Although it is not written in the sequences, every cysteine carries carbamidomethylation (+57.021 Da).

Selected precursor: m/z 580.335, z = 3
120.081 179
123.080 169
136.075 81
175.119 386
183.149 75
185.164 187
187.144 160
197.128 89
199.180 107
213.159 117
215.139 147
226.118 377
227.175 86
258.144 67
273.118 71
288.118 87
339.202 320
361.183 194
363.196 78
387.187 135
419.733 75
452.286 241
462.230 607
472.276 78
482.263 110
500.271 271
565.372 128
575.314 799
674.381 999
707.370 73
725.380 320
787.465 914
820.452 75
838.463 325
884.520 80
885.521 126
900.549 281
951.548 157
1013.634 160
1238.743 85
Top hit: ITEGVPQLLIVLTADR at M+1 [high]
PTMs: none | Explained intensity: 90% | Cleavages seen: 10 of 15 | Protein match: Collagen alpha-3(VI) chain (COL6A3, P12111) | Measured neutral mass: 1737.983 Da (M+1 peak)
Labelled peaks: 175.119: y1, 185.164: IV-CO internal, 187.144: a2, 197.128: b2-H2O, 199.180: LL-CO internal, 213.159: IV internal, 215.139: b2, 226.118: PQ internal, 227.175: LL internal, 273.118: y2-NH3, 288.118: TEG internal, 339.202: PQL internal, 361.183: y3, 387.187: TEGV internal, 452.286: PQLL internal, 462.230: y4, 472.276: a5, 482.263: b5-H2O, 500.271: b5, 565.372: PQLLI internal, 575.314: y5, 674.381: y6, 707.370: b7-H2O, 725.380: b7, 787.465: y7, 820.452: b8-H2O, 838.463: b8, 900.549: y8, 951.548: b9, 1013.634: y9, 1238.743: y11

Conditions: This sample is of Homo sapiens origin. The sample: material: lung tissue; clinical group: adjacent non-malignant lung tissue; method: nanoLC-MS/MS, Q Exactive Plus, data-dependent, label-free. The enzyme used for digestion was trypsin. The technique used to fragment the peptides was HCD.